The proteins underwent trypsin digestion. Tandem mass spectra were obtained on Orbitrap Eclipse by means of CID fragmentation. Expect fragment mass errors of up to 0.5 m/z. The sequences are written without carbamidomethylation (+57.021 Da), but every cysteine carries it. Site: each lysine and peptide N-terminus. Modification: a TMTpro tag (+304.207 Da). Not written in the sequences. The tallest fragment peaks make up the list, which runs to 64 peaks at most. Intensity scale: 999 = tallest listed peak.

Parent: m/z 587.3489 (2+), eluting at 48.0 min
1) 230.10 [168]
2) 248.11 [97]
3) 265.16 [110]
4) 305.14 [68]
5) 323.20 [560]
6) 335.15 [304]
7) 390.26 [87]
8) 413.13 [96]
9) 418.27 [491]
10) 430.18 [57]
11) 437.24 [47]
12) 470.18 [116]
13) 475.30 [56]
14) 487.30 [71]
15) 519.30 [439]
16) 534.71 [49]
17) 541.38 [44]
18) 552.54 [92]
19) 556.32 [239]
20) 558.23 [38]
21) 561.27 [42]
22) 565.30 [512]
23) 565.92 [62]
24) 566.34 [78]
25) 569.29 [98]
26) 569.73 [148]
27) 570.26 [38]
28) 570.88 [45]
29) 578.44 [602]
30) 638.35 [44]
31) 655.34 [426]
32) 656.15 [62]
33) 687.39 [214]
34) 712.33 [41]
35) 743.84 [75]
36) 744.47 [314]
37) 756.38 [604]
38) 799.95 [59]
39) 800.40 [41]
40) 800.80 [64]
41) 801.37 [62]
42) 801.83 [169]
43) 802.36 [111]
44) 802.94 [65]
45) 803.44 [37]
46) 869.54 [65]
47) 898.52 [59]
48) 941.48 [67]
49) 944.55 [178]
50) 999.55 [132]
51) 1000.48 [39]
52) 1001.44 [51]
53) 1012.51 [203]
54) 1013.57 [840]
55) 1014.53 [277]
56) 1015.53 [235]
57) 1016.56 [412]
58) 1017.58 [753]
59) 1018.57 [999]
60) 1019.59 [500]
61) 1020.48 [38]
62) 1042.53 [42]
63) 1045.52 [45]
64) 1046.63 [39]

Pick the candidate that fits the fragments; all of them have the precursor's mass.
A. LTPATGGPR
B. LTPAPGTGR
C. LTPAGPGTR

Candidate C, LTPAGPGTR. Ion types: b and y; matched: 8 for A, 9 for B and 11 for C.

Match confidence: very high, 99%
Peak assignments: 390.26 a1; 413.13 y4-NH3; 418.27 b1; 430.18 y4; 470.18 y5-NH3; 487.30 y5; 519.30 b2; 558.23 y6; 578.44 prec-H2O++; 638.35 y7-NH3; 655.34 y7; 656.15 y7 isotope; 687.39 b4; 744.47 b5; 756.38 y8; 898.52 b7; 999.55 b8; 1000.48 b8 isotope